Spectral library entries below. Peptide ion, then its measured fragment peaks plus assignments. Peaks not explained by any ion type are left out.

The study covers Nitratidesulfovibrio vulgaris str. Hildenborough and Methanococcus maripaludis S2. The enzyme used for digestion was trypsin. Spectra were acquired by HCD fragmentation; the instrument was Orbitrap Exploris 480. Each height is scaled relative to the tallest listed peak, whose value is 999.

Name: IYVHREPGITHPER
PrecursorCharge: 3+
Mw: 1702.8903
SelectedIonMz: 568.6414
mz: [110.072,136.076,175.120,249.161,269.641,277.156,320.166,384.188,401.216,443.568,453.746,476.590,476.756,530.946,533.298,538.275,562.635,562.969,596.317,639.324,656.336,664.848,705.873,714.382,787.404,795.914,798.431,809.433,906.484,952.505,1035.529,1065.591,1166.632]
rel: [175,238,155,367,66,236,53,39,363,67,81,214,80,253,38,142,44,54,131,190,62,575,67,999,46,578,53,44,94,49,43,41,37]
annotation: ["imm H","imm Y","y(1)","a(2)","y(4)²⁺","b(2)","y(5)²⁺","y(3)-NH3","y(3)","y(11)³⁺","y(8)²⁺","y(12)³⁺","b(8)²⁺","y(13)³⁺","b(9)²⁺","y(4)","precursor-H2O³⁺","precursor-NH3³⁺","y(10)²⁺","y(5)","y(11)-NH3²⁺","y(11)²⁺","y(12)-NH3²⁺","y(12)²⁺","y(13)-NH3²⁺","y(13)²⁺","b(6)","y(7)","y(8)","b(8)","y(9)","b(9)","b(10)"]
How sure: high, 99%